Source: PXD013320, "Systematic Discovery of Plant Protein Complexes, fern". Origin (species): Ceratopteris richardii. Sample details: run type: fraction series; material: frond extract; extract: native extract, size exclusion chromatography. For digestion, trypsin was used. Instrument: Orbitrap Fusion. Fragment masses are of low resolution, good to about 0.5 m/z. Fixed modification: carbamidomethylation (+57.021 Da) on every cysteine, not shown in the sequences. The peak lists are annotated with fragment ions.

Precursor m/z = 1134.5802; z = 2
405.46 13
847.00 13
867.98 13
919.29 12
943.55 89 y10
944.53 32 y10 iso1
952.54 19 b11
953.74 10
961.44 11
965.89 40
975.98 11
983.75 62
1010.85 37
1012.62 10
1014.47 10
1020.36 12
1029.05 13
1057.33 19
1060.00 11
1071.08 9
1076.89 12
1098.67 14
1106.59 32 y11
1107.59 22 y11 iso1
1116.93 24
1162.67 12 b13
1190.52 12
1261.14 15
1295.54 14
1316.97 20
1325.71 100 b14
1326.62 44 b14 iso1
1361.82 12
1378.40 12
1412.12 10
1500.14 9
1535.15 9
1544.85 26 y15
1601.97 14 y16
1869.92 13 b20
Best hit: VGGGPLGEGLDPIYPGGAFDPLGL [strong]
Modifications: none; Chemical formula: C105H158N24O32; Precursor error: -0.7 ppm; Cleavages seen: 6 of 23; Termini: one end was not made by the enzyme; Residues whose order the peaks leave open: V1-E8, L10-D11, P12-I13, P15-D20, P21-L24